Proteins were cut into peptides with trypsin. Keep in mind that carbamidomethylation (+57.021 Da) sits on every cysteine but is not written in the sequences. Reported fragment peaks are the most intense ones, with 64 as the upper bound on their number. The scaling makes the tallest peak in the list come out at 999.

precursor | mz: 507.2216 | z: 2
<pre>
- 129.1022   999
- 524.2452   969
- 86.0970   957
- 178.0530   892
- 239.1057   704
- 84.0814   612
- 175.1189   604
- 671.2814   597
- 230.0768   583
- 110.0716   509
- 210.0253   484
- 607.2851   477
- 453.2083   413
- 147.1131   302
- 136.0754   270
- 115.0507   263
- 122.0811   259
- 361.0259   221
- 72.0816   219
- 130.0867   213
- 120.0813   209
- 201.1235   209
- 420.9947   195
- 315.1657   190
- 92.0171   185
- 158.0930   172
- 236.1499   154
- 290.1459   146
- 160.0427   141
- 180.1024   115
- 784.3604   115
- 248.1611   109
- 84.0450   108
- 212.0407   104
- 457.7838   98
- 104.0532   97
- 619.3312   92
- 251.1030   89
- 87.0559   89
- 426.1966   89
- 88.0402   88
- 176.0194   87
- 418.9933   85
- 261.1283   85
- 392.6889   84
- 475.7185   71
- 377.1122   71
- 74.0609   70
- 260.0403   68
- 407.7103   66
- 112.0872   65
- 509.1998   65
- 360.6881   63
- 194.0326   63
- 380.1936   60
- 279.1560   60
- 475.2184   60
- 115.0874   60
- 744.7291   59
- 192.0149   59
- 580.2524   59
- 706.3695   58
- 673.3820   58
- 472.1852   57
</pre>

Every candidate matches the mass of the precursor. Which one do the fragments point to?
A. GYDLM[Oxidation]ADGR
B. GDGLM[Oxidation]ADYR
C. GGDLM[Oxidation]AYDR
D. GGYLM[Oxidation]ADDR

GGDLM[Oxidation]AYDR, choice C. Matches (b and y ions) = 1 for A, 7 for B, 9 for C and 3 for D.

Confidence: 99%
Fragment assignments: 175.1189 [y1], 290.1459 [y2], 453.2083 [y3], 524.2452 [y4], 671.2814 [y5], 784.3604 [y6], 392.6889 [y6++], 115.0507 [b2], 230.0768 [b3], 158.0930 [y1-NH3], 607.2851 [y5-CH4SO], 360.6881 [y6-CH4SO++], 426.1966 [b5-CH4SO], 472.1852 [b5-H2O], 87.0559 [a2], 475.2184 [precursor-CH4SO++], 86.0970 [immonium L/I], 88.0402 [immonium D], 104.0532 [immonium M], 112.0872 [immonium R-NH3], 136.0754 [immonium Y], 475.7185 [precursor-CH4SO++ 13C]